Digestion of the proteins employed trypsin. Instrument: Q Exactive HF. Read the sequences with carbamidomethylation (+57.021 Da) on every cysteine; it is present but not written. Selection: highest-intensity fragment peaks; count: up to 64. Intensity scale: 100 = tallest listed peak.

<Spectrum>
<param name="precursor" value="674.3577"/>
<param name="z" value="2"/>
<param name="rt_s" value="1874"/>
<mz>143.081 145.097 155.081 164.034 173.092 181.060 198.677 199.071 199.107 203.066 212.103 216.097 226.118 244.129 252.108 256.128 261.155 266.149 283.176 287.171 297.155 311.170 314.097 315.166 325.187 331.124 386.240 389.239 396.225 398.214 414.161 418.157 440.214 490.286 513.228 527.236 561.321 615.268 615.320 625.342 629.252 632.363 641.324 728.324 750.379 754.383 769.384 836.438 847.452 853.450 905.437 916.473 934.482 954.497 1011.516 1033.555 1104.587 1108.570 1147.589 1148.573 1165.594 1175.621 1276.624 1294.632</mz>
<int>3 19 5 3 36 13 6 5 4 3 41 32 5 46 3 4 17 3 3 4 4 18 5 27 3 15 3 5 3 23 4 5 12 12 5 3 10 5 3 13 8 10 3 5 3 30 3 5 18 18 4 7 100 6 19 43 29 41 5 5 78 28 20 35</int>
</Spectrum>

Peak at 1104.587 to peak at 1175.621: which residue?
Peak-to-peak difference 71.034; matches alanine (A), residue mass 71.037.

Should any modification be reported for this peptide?
None to report.

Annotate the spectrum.
y3 +LEK 389.239
y4 +T 490.286
y5 +A 561.321
y6 +A 632.363
y8 +SQ 847.452
y9 +S 934.482
y10 +V 1033.555
y11 +A 1104.587
y12 +A 1175.621
b2 +TA 173.092
b3 +A 244.129
b4 +A 315.166
y9-H2O 916.473
y13-NH3++ 615.320
b2-H2O 155.081
b3-H2O 226.118
b4-H2O 297.155
b5-H2O 396.225
b9-H2O 769.384
a2 145.097
a4 287.171
AA internal 143.081

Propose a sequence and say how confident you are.
TAAAVSSQAATLEK [99%]
Another precursor seems to contribute: SQDSPNVEGPGTVENIHNK (3+), giving b2 216.097, y2 261.155, b3 331.124, y3 398.214, b4 418.157, y5 625.342, b6 629.252, b7 728.324, y6 754.383, y7 853.450, y8 954.497, y9 1011.516, y10 1108.570, y11 1165.594, y12 1294.632